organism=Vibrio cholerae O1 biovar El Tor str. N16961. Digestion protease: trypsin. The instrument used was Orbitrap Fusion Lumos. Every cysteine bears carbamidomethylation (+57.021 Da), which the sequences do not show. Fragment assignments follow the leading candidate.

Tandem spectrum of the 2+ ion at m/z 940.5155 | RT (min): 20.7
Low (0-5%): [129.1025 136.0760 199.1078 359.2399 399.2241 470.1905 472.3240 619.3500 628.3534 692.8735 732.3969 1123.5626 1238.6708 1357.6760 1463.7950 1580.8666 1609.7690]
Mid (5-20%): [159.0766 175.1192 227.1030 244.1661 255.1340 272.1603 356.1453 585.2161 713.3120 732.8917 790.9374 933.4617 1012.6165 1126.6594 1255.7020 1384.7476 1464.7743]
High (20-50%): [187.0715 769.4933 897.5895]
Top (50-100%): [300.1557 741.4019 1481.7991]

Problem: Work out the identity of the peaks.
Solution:
  175.1192 y1
  359.2399 y3
  472.3240 y4
  769.4933 y7
  897.5895 y8
  1012.6165 y9
  1126.6594 y10
  1255.7020 y11
  628.3534 y11(2+)
  1384.7476 y12
  692.8735 y12(2+)
  1481.7991 y13
  741.4019 y13(2+)
  1580.8666 y14
  790.9374 y14(2+)
  187.0715 b2
  300.1557 b3
  399.2241 b4
  1238.6708 y11-NH3
  619.3500 y11-H2O(2+)
  1463.7950 y13-H2O
  1464.7743 y13-NH3
  732.3969 y13-H2O(2+)
  732.8917 y13-NH3(2+)
  159.0766 a2
  272.1603 a3
  199.1078 internal PT
  227.1030 internal PE
  356.1453 internal PEE
  470.1905 internal PEEN
  585.2161 internal PEEND
  713.3120 internal PEENDK

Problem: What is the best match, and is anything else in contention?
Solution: DALVPEENDKPTVIALR
Assignment confidence: fairly high, 90%

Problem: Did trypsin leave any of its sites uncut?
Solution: None present.

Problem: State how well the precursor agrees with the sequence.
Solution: Referenced to the computed m/z of 940.5098, the error is +6.0 ppm.

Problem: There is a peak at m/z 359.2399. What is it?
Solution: It is y3 at m/z 359.2399: the last 3 residues (ALR), charge 1+.